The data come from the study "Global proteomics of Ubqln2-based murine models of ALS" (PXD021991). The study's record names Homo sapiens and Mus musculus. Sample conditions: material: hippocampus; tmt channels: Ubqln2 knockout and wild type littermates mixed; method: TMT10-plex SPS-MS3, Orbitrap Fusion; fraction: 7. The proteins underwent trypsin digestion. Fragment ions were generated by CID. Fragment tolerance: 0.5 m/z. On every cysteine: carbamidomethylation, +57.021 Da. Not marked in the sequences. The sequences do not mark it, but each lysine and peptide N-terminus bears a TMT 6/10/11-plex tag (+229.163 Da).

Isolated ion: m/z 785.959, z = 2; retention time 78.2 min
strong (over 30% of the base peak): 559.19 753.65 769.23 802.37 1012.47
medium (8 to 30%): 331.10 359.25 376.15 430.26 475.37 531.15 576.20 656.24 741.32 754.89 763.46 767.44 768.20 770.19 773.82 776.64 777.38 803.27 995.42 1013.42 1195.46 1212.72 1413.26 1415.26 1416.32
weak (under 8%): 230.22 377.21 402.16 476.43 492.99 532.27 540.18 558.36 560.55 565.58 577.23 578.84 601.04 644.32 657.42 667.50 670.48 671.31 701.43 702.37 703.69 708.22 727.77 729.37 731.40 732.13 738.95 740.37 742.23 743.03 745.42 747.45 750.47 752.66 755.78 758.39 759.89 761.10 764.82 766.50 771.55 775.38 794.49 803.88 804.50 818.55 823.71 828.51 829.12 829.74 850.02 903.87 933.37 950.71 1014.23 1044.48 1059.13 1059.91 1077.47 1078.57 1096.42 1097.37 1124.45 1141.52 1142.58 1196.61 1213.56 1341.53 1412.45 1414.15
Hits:
- EAEPLPETVK 50%
- EAEPIPETVK 50%
Leucine and isoleucine cannot be told apart here.
Neutral mass: 1569.903 Da
What each peak is, assuming the first:
* 376.15 = y1+
* 475.37 = y2+
* 576.20 = y3+
* 802.37 = y5+
* 1012.47 = y7+
* 1141.52 = y8+
* 1212.72 = y9+
* 359.25 = b1+
* 430.26 = b2+
* 559.19 = b3+
* 656.24 = b4+
* 769.23 = b5+
* 995.42 = b7+
* 1096.42 = b8+
* 1195.46 = b9+
* 558.36 = y3-H2O+
* 331.10 = a1+
* 402.16 = a2+
* 531.15 = a3+
* 741.32 = a5+
* 776.64 = p-H2O++
* 377.21 = y1+ isotope
* 476.43 = y2+ isotope
* 577.23 = y3+ isotope
* 657.42 = b4+ isotope
* 770.19 = b5+ isotope
* 803.27 = y5+ isotope
* 1013.42 = y7+ isotope
* 1097.37 = b8+ isotope
* 1196.61 = b9+ isotope
* 1213.56 = y9+ isotope